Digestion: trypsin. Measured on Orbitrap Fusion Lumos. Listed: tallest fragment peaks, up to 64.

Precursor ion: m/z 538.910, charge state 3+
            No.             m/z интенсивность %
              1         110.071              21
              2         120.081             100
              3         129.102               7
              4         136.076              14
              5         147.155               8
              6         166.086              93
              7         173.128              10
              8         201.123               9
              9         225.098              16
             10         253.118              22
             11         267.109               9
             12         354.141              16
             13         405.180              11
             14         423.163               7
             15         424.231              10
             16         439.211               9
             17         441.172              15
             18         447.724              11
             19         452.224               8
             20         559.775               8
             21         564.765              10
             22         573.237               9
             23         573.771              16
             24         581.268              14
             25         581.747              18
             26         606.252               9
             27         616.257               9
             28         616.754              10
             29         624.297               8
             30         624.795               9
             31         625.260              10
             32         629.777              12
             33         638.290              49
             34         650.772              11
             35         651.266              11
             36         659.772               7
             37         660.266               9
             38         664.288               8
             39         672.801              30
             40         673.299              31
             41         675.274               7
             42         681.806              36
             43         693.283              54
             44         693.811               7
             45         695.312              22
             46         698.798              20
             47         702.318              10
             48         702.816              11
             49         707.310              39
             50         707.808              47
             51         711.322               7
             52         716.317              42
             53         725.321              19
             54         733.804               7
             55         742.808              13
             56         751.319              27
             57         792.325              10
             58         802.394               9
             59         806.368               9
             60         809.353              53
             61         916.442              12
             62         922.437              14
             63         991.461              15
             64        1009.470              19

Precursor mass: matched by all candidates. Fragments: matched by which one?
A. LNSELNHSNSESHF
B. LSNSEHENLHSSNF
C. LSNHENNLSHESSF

Option C.

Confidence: 0.99
Matched peaks:
110.071: imm. H
120.081: imm. F
166.086: y1
173.128: a2
201.123: b2
225.098: int(SH)
253.118: y2
267.109: int(HE)
354.141: int(SHE)
405.180: b7++
424.231: a4
441.172: int(SHES)
452.224: b4
564.765: b10-H2O++
573.771: b10++
581.268: b5
606.252: y5
629.777: b11-NH3++
638.290: b11++
672.801: b12-H2O++
673.299: b12-NH3++
675.274: y6-H2O
681.806: b12++
693.283: y6
695.312: b6
698.798: y12-H2O++
707.808: y12++
716.317: b13-H2O++
725.321: b13++
742.808: y13-NH3++
751.319: y13++
792.325: b7-NH3
806.368: y7
809.353: b7
922.437: b8
991.461: b9-H2O
1009.470: b9